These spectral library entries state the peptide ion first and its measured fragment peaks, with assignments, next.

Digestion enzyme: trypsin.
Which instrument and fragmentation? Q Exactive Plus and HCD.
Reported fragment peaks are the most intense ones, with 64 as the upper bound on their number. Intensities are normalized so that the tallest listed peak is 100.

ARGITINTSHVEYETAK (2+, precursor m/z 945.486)
(640.338, 100) [b12^2+] (827.910, 77) [b15-18^2+] (786.391, 72) [b14^2+] (526.284, 68) [b10^2+] (319.197, 55) [y3] (575.817, 52) [b11^2+] (936.980, 50) [precursor-17^2+] (721.875, 46) [b13^2+] (722.367, 46) (1279.669, 44) [b12]
(611.298, 42) [y5] (458.222, 42) (936.476, 40) [precursor-18^2+] (740.344, 38) [y6] (928.467, 34) (914.499, 34) [b9] (557.291, 31) (1150.627, 31) [b11] (1051.564, 30) [b10] (147.112, 30) [y1]
(1571.771, 28) [b14] (512.286, 28) (872.428, 28) [b16^2+] (517.280, 27) [b10-18^2+] (863.432, 24) [b16-18^2+] (1122.639, 24) [a11] (488.306, 23) (837.421, 23) [b15^2+ isotope] (218.149, 23) [y2] (814.907, 22)
(707.874, 21) (726.418, 20) [b7] (448.244, 19) [y4] (839.409, 19) [y7] (927.472, 18) (228.143, 18) [b2] (882.444, 18) (612.388, 18) [b6] (389.240, 17) (923.984, 17)
(216.097, 17) [NT internal] (211.118, 16) [b2-17] (827.463, 16) [b8] (1442.739, 15) [b13] (881.451, 14) (617.349, 14) (243.133, 14) (772.396, 13) (430.231, 13) [y4-18] (539.275, 13)
(329.180, 13) [TIN internal] (777.384, 12) [b14-18^2+] (741.337, 12) (631.334, 12) [b12-18^2+] (499.301, 12) [b5] (130.086, 11) [y1-17] (836.925, 11) [b15^2+] (1024.562, 11) (652.359, 11) (923.471, 11)
(626.346, 10) (562.324, 10) (670.380, 10) (1663.797, 10)
Confidence in the match: 0.99

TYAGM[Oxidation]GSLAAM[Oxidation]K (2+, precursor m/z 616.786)
(237.122, 100) [a2] (129.102, 64) [y1-18] (86.097, 46) [imm. L/I] (147.113, 41) [y1] (136.076, 39) [imm. Y] (594.328, 36) (265.118, 35) [b2] (101.071, 23) (904.455, 23) [y10-64] (440.320, 23)
(327.238, 21) (110.071, 20) (175.119, 19) (157.133, 18) (130.086, 18) [y1-17] (97.667, 15) (693.354, 15) [y7] (833.411, 14) [y9-64] (412.326, 14) (260.197, 13)
(213.159, 12) (897.400, 11) [y9] (183.149, 11) (968.436, 10) [y10] (201.123, 10) (229.119, 10) (197.164, 10) (258.143, 10) [GSL internal] (580.330, 10) (102.055, 9)
(840.449, 9) (97.661, 9) (769.412, 9) (357.213, 9) (294.149, 8) [y2] (436.218, 8) [y4] (585.319, 8) (365.185, 8) [y3] (171.112, 8) (607.812, 8)
(101.107, 8) [imm. K] (177.087, 7) (703.404, 7) (300.153, 7) (581.341, 7) (499.358, 7) (329.216, 7) (309.226, 7) (157.108, 6) (357.174, 6)
(228.133, 6) (319.168, 6) (920.380, 6) (204.134, 6) (185.128, 6) (159.076, 6) (447.214, 6) (276.157, 6) (118.050, 5) (572.344, 5)
(215.138, 5) (547.249, 5) (207.113, 5) (1031.382, 5)
Confidence in the match: 0.99

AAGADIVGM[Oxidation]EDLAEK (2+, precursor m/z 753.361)
(908.398, 100) [y8] (844.400, 71) [y8-64] (1007.467, 70) [y9] (200.102, 63) [b3] (943.468, 56) [y9-64] (129.102, 47) [y1-18] (386.165, 43) [b5] (244.092, 43) [GAD internal] (147.112, 35) [y1] (315.128, 31) [AGAD internal]
(347.191, 31) [y3] (368.155, 28) [b5-18] (143.081, 28) [b2] (243.144, 22) [a4] (460.274, 21) [y4] (499.246, 20) [b6] (1171.581, 20) [y11-64] (271.139, 19) [b4] (115.086, 18) [a2] (1235.581, 18) [y11]
(471.254, 18) [a6] (329.181, 18) [y3-18] (428.208, 17) (1120.552, 17) [y10] (171.112, 16) (130.086, 16) [y1-17] (1056.557, 16) [y10-64] (201.122, 15) [DI-28 internal] (340.160, 14) (276.154, 14) [y2]
(357.176, 14) [GADI internal] (258.143, 14) [y2-18] (704.342, 14) [y6] (136.075, 13) (575.301, 13) [y5] (454.227, 12) (229.116, 11) [DI internal] (129.065, 11) [AG internal] (400.217, 11) (300.154, 11) [ADI internal]
(723.329, 10) (1129.600, 10) (744.371, 10) (120.080, 10) (169.096, 9) (143.117, 9) (481.239, 8) [b6-18] (1058.577, 8) (851.381, 8) [y7] (294.179, 8)
(110.071, 8) (185.164, 7) (440.211, 7) (240.133, 7) (339.202, 7) (485.233, 7) (929.504, 7) (703.352, 7) (480.241, 7) (598.314, 7) [b7]
(527.281, 7) (787.374, 6) [y7-64] (836.407, 6) (890.381, 6) [y8-18]
Confidence in the match: 0.99